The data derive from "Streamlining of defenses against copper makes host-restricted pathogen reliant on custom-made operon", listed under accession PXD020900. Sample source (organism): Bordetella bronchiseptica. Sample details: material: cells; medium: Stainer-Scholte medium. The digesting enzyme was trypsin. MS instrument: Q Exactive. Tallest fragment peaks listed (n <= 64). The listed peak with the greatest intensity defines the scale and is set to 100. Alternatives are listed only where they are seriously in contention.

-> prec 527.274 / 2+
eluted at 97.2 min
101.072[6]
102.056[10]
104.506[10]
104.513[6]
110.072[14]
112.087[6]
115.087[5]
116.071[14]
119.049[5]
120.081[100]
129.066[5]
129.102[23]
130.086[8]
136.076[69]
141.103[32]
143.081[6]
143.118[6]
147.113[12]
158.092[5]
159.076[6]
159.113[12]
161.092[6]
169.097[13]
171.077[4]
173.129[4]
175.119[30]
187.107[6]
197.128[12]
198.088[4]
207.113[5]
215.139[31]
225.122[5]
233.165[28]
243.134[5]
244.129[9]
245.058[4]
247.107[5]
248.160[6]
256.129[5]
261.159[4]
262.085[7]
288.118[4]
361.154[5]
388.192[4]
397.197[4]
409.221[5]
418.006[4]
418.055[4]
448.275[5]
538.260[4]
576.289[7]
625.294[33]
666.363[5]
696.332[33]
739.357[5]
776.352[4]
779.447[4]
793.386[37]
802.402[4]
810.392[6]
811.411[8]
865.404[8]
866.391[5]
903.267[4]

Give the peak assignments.
  175.119 y1 +R
  409.221 y3 +YA
  538.260 y4 +E
  625.294 y5 +S
  696.332 y6 +A
  793.386 y7 +P
  397.197 y7^2
  261.159 b2 +FL
  158.092 y1-NH3
  776.352 y7-NH3
  388.192 y7-H2O^2
  233.165 a2
  141.103 internal PA-CO
  159.076 internal AS
  169.097 internal PA
  256.129 internal PAS
  288.118 internal ASE
  102.056 immonium E
  112.087 immonium R-NH3
  120.081 immonium F
  136.076 immonium Y

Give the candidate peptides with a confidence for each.
FLPASEYAR [confident]

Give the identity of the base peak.
The peak at m/z 120.081 is immonium F: the immonium ion of phenylalanine.

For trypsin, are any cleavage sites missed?
Zero missed sites.